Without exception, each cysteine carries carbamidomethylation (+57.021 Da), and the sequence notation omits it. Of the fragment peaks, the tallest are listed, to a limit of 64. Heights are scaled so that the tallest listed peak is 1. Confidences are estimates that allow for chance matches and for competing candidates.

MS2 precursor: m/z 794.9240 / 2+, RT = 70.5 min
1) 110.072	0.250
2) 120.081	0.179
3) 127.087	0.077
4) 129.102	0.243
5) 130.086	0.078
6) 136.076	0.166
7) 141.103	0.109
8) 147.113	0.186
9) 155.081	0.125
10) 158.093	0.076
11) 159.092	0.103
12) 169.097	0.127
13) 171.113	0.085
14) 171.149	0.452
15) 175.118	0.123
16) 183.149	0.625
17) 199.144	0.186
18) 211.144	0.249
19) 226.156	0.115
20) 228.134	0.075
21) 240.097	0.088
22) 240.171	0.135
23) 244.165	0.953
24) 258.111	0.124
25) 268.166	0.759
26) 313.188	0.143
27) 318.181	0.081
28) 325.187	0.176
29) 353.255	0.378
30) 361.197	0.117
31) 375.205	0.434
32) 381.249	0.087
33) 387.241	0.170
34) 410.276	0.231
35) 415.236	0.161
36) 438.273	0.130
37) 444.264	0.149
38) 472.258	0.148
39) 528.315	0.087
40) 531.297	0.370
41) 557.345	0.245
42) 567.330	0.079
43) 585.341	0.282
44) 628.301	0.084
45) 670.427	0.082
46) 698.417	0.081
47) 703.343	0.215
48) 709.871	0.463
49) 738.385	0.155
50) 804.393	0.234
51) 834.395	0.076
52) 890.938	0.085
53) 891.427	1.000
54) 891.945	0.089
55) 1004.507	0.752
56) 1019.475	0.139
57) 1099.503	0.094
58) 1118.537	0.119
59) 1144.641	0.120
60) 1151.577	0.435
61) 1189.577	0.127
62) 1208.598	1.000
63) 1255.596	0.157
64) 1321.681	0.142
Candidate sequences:
- LGPLGFLSTGDGVMPK | high, 99%
Modified residues: none
Molecular formula: C72H117N17O21S
Mass error: +0.2 ppm
Cleavages seen: 13 of 15
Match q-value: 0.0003
From protein: Carboxylesterase type B domain-containing protein (PSYICH_LOCUS14334, A0A9P0DAW3)
Residues: 186-201
Order not fixed by the main ion series: G10-D11, G12-V13
Identified fragments: 120.081 imm(F), 127.087 internal-GP-CO, 129.102 y1-H2O, 130.086 y1-NH3, 147.113 y1, 155.081 internal-GP, 171.113 b2, 183.149 internal-PL-CO, 211.144 internal-PL, 226.156 y2-H2O, 240.171 a3, 244.165 y2, 268.166 b3, 318.181 internal-LGF, 325.187 internal-GPLG, 353.255 a4, 375.205 y3, 381.249 b4, 410.276 a5, 415.236 internal-PLGF, 438.273 b5, 528.315 internal-PLGFL, 531.297 y5, 557.345 a6, 567.330 b6-H2O, 585.341 b6, 670.427 a7, 698.417 b7, 703.343 y7, 709.871 y14++, 738.385 y15++, 804.393 y8, 891.427 y9, 1004.507 y10, 1151.577 y11, 1208.598 y12, 1321.681 y13

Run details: This sample is of Psylliodes chrysocephalus origin. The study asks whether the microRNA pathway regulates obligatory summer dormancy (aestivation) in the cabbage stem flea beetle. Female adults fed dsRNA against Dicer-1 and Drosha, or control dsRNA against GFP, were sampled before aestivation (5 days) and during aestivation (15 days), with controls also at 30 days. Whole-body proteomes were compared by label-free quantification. Recorded for this sample: material: whole body, adult females (pool of 4). The proteins had been digested by trypsin. Mass spectrometer: Q Exactive. Fragmentation method: HCD.